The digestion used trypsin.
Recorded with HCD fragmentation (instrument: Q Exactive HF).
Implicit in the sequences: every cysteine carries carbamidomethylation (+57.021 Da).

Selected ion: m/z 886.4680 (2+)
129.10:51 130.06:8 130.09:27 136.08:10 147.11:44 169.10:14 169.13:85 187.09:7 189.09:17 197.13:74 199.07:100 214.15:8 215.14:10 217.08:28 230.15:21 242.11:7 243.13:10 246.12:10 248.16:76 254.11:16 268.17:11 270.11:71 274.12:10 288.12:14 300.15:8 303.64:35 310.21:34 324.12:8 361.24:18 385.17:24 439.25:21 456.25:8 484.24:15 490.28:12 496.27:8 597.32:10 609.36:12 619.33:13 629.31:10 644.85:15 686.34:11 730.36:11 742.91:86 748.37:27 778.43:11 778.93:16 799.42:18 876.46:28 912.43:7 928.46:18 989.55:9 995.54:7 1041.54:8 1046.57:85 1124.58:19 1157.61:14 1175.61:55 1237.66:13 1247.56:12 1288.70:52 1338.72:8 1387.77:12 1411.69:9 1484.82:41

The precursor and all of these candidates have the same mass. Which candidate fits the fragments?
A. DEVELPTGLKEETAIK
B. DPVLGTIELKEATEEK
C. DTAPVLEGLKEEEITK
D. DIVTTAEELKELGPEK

Result: C, DTAPVLEGLKEEEITK.

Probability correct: 99%
Identified fragments: b_2-H2O+ at 199.07, y_13++ at 742.91, internal PV-CO at 169.13, y_9+ at 1046.57, y_2+ at 248.16, internal PV at 197.13, b_3-H2O+ at 270.11, y_10+ at 1175.61, y_11+ at 1288.70, y_1-H2O+ at 129.10, y_1+ at 147.11, y_13+ at 1484.82, internal PVL at 310.21, y_7+ at 876.46, b_2+ at 217.08, y_1-NH3+ at 130.09, y_6+ at 748.37, b_4+ at 385.17, internal PVLE at 439.25, y_2-H2O+ at 230.15, y_3+ at 361.24, a_2+ at 189.09, y_14++ 13C at 778.93, b_5+ at 484.24, y_11++ at 644.85, internal AP at 169.10, y_10-H2O+ at 1157.61, b_3+ at 288.12, y_5+ at 619.33, y_12+ at 1387.77, y_4+ at 490.28, internal PVLEGL at 609.36, y_6-H2O+ at 730.36, y_14++ at 778.43, internal APV at 268.17, internal IT at 215.14, b_6+ at 597.32, internal LE at 243.13, y_8+ at 989.55, b_13+ at 1411.69, a_5+ at 456.25, internal LEG at 300.15, internal PVLEG at 496.27